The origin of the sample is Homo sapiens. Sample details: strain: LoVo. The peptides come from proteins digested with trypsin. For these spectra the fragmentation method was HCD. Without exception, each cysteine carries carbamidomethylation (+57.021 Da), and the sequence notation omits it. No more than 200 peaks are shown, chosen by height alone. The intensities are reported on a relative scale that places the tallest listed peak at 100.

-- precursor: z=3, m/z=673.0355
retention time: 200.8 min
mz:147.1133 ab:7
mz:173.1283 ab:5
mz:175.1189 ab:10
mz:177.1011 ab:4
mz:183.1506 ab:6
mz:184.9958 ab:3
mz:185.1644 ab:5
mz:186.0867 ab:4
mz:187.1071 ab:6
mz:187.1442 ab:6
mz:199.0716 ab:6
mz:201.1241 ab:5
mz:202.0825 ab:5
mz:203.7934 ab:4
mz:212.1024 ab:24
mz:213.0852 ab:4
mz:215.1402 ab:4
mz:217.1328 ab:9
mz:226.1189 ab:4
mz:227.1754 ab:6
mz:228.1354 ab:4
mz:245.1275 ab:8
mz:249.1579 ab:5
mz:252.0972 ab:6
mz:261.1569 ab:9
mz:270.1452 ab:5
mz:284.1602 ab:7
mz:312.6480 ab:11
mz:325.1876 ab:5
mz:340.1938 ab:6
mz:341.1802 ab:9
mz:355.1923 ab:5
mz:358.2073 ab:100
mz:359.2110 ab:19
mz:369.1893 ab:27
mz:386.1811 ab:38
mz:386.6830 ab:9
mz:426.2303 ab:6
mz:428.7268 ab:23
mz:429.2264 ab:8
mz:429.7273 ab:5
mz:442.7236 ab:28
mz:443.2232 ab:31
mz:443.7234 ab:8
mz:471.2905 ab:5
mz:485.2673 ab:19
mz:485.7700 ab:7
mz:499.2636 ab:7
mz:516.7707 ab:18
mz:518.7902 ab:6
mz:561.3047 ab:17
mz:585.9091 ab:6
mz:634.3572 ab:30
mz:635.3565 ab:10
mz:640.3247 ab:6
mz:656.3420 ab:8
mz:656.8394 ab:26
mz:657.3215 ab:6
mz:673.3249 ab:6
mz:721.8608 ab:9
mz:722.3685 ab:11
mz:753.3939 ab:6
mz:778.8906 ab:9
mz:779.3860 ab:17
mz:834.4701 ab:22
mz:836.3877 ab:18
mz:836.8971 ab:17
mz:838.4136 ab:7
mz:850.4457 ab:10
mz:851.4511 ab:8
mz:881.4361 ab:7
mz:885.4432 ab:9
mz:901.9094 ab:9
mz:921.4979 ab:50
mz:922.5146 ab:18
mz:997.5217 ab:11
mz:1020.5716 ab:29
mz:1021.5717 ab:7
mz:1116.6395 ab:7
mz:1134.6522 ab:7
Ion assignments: y1 (147.1133) | y2 (261.1569) | y3 (358.2073) | y4 (471.2905) | y5 (634.3572) | y7 (834.4701) | y8 (921.4979) | y9 (1020.5716) | b2 (245.1275) | b7²⁺ (386.1811) | b8²⁺ (442.7236) | b9 (997.5217) | b9²⁺ (499.2636) | y3-NH3 (341.1802) | y10-NH3 (1116.6395) | a2 (217.1328) | internal SL-CO (173.1283) | internal VS (187.1071) | internal SL (201.1241) | internal PN (212.1024) | internal LL (227.1754) | internal NL (228.1354) | internal LPN (325.1876) | y3 M+1 (359.2110) | b7²⁺ M+1 (386.6830) | b8²⁺ M+1 (443.2232) | b8²⁺ M+2 (443.7234) | y5 M+1 (635.3565) | y9 M+1 (1021.5717)
Assignment: FPAFGHNLLVSSLYLPNK
ID confidence: near certain, 99%
PTMs: none | Elemental formula: C97H145N23O24 | Monoisotopic mass: 2016.0833 Da | Precursor mass error: +0.7 ppm | Protein match: Kelch-like protein 42 (KLHL42, Q9P2K6) | Organism: Homo sapiens | Observed mass: 2016.085 Da | Order not fixed by the main ion series: F1-P2, A3-N7, S12-L13